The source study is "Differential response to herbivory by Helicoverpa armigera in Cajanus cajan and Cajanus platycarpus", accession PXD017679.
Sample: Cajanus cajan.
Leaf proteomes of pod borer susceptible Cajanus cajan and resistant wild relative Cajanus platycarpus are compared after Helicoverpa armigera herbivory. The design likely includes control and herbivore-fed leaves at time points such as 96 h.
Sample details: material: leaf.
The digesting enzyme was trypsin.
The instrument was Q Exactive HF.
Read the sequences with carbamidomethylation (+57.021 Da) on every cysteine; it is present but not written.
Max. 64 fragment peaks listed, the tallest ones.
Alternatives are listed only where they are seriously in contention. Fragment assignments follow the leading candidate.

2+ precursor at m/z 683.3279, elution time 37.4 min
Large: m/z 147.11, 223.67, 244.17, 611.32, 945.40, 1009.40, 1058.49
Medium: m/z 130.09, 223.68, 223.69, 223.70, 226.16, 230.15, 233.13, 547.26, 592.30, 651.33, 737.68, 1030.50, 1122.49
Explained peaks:
- y1 +K, 147.11
- y2 +P, 244.17
- b4, 547.26
- b8, 1009.40
- b9 +L, 1122.49
- y1-NH3, 130.09
- y2-H2O, 226.16
- b8-CH4SO, 945.40
- b9-CH4SO, 1058.49
- precursor-CH4SO^2+, 651.33
Possible identities:
- RFQDGM(+15.99)EELPK [90%]
Chemical formula: C58H92N16O20S; Monoisotopic mass: 1364.6395 Da; Error: +1.3 ppm; Matched intensity: 55%; Cleavages seen: 4 of 10; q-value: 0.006; Source protein: ABC1 atypical kinase-like domain-containing protein (KK1_005263, A0A151U063); Protein positions: 59-69; Taxon: Cajanus cajan; Order not fixed by the main ion series: R1-D4, G5-E8